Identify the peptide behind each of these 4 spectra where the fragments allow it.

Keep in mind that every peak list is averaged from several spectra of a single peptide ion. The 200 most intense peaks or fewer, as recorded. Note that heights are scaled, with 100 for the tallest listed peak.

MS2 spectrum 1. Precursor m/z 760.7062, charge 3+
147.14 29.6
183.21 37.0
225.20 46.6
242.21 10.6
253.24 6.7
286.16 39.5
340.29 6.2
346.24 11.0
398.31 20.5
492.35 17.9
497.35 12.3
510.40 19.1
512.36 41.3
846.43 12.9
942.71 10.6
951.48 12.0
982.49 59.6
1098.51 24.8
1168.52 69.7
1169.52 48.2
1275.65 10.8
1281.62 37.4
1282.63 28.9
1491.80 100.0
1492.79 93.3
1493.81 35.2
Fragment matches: 147.14 (y1); 242.21 (a3); 253.24 (b3-NH3); 398.31 (b5); 497.35 (b6); 512.36 (y4); 982.49 (y8); 1168.52 (y10); 1169.52 (y10 isotope); 1281.62 (y11); 1282.63 (y11 isotope); 1491.80 (y13); 1492.79 (y13 isotope)
Peptide: GLVAGVEYPLLADHMSDYMAK (90%)
Formula: C102H158N24O31S2

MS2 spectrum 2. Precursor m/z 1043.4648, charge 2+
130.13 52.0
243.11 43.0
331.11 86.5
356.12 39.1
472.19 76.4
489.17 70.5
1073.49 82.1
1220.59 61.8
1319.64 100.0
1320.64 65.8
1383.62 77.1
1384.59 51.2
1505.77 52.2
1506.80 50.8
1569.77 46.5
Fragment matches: 331.11 (b4); 489.17 (a5); 1073.49 (y9); 1220.59 (y10); 1383.62 (y11); 1384.59 (y11 isotope); 1569.77 (y12)
Peptide: GSDAWWYM[Oxidation]TTEELLPDR (90%)
Formula: C93H132N22O31S

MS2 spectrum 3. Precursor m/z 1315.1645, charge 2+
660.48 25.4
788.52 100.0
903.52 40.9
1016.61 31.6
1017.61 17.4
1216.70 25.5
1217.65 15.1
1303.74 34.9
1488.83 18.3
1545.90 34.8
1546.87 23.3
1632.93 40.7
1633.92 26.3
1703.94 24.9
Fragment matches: 660.48 (y5); 788.52 (y7); 903.52 (y8); 1016.61 (y9); 1216.70 (y11); 1217.65 (y11 isotope); 1303.74 (y12); 1488.83 (y14); 1545.90 (y15); 1546.87 (y15 isotope); 1632.93 (y16); 1633.92 (y16 isotope); 1703.94 (y17)
Peptide: GGVGLVLSDQASGGQSSLLDGAEWAVR (90%)
Formula: C112H181N33O40

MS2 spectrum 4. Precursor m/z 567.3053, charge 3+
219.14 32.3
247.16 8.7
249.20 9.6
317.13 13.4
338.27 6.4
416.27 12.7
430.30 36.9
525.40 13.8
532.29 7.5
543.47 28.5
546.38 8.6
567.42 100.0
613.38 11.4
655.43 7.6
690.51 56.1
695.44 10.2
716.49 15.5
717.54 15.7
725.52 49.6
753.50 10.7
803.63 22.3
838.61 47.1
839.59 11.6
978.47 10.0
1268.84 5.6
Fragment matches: 416.27 (b4-NH3); 525.40 (y4); 725.52 (y6); 838.61 (y7); 839.59 (y7 isotope)
Peptide: GEFVGGSDIILSLHQK (60%)

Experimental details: This one is from Zea mays. Fragmentation: HCD. Fragment m/z values are accurate only to about 0.5.